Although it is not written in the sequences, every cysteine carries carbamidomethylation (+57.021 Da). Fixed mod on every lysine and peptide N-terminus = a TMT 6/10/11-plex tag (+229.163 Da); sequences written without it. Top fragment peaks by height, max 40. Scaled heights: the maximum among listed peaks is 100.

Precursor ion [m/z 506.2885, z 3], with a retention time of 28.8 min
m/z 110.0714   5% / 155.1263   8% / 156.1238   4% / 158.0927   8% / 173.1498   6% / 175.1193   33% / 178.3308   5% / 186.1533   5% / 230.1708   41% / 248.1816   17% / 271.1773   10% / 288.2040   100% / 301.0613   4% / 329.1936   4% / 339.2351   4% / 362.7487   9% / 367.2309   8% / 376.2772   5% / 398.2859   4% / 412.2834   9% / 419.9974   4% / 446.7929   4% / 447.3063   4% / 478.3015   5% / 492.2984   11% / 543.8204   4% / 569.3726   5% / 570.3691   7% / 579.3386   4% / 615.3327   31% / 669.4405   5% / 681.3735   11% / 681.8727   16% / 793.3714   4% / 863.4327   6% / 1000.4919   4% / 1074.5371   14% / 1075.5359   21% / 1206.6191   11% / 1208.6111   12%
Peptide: HKVCMDLR
Certainty: secure
Modified residues: only the fixed ones; Precursor error: +1.1 ppm; Matched intensity: 58%; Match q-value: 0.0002; Source protein: Troponin I, fast skeletal muscle (TNNI2, P48788); Order taken from the database: M5-D6
Annotated peaks:
m/z 110.0714   5% imm(H) / 155.1263   8% ? / 156.1238   4% ? / 158.0927   8% y1-NH3 / 173.1498   6% ? / 175.1193   33% y1 / 178.3308   5% ? / 186.1533   5% ? / 230.1708   41% intact tag / 248.1816   17% ? / 271.1773   10% y2-NH3 / 288.2040   100% y2 / 301.0613   4% ? / 329.1936   4% ? / 339.2351   4% a1 / 362.7487   9% b2(2+) / 367.2309   8% b1 / 376.2772   5% ? / 398.2859   4% ? / 412.2834   9% b3(2+) / 419.9974   4% ? / 446.7929   4% ? / 447.3063   4% ? / 478.3015   5% ? / 492.2984   11% b4(2+) / 543.8204   4% ? / 569.3726   5% ? / 570.3691   7% ? / 579.3386   4% ? / 615.3327   31% b6(2+) / 669.4405   5% ? / 681.3735   11% ? / 681.8727   16% ? / 793.3714   4% y6 / 863.4327   6% ? / 1000.4919   4% ? / 1074.5371   14% ? / 1075.5359   21% ? / 1206.6191   11% ? / 1208.6111   12% ?

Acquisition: Species sampled: Homo sapiens. Sample conditions: material: lower extremity artery. The sample was digested using trypsin. The peptide ions were fragmented by HCD; the mass spectrometer was TripleTOF 5600.